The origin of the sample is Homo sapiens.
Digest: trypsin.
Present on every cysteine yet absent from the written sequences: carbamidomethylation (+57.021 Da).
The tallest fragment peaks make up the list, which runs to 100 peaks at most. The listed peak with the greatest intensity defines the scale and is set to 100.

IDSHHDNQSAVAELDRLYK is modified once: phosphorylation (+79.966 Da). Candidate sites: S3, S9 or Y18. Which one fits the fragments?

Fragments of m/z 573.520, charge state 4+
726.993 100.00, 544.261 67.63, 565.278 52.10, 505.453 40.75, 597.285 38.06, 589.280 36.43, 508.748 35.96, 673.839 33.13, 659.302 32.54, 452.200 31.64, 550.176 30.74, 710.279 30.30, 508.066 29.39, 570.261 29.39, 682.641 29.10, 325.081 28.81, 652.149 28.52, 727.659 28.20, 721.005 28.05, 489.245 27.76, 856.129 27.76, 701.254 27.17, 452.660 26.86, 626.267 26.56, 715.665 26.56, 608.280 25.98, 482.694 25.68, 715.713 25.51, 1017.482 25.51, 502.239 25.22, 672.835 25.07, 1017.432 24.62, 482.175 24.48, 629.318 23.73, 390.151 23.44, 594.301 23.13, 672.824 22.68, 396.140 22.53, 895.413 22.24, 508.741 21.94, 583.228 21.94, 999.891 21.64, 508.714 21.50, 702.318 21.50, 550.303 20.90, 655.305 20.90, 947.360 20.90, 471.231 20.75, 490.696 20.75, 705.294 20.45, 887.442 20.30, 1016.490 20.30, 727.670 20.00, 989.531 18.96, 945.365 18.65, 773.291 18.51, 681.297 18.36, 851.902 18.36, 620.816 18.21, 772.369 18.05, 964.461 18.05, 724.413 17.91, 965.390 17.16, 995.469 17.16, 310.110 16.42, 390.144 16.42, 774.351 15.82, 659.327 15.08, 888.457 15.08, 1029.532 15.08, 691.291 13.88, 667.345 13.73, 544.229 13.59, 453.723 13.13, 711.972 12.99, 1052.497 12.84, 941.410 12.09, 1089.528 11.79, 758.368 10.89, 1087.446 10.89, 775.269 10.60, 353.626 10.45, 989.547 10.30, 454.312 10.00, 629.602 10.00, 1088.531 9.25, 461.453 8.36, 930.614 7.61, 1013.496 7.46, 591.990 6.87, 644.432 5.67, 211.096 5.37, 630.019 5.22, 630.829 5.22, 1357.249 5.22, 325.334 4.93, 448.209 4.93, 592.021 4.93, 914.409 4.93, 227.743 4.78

There is a fit between y7^2 at 508.748, y8^2 at 544.261 and y10^2 at 629.318 and Y18, and none between y7^2 at 508.748, y8^2 at 544.261 and y10^2 at 629.318 and S9. The signal assigned to y7^2 at 508.748, y8^2 at 544.261 and y16^3 at 659.302 is compatible with Y18 and not with S3. Result: site Y18, IDSHHDNQSAVAELDRLY(ph)K.

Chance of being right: 99%
Peak labels: 390.14 y2 +Y(ph)K | 659.33 y4 +RL | 774.35 y5 +D | 887.44 y6 +L | 1016.49 y7 +E | 508.75 y7^2 | 544.26 y8^2 +A | 629.32 y10^2 +AV | 672.84 y11^2 +S | 659.30 y16^3 | 705.29 b6 | 715.67 b18^3 | 508.71 b9-H2O^2 | 1087.45 b10-H2O | 544.23 b10-H2O^2